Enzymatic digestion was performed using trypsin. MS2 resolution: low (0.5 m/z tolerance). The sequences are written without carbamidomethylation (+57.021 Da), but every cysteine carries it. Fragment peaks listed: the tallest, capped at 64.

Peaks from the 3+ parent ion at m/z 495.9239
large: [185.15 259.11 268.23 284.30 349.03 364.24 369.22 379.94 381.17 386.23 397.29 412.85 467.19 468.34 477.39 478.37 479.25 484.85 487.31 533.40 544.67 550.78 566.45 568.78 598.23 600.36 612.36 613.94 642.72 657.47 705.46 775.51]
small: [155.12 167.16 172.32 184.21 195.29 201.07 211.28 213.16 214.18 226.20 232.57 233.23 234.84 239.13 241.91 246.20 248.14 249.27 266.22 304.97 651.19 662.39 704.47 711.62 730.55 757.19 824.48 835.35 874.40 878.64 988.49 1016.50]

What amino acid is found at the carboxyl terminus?
R (arginine).

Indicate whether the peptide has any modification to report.
Yes, this peptide carries a heavy SILAC label on R13.

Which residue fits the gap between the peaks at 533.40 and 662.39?
A residue mass of 129.04, that of glutamate (E), matches the observed gap of 128.99.

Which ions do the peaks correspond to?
{"155.12": "b2-H2O", "167.16": "y1-H2O", "185.15": "y1", "259.11": "a3", "369.22": "y3", "386.23": "b4", "412.85": "y7++", "468.34": "y8-H2O++", "477.39": "y8++", "533.40": "b5", "550.78": "y9++", "600.36": "y10++", "612.36": "y5", "657.47": "y11++", "662.39": "b6", "775.51": "b7", "824.48": "y7", "874.40": "b8", "988.49": "b9"}

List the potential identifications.
GDNVFEIVNEAIR[+10.0083] (confidence 0.99)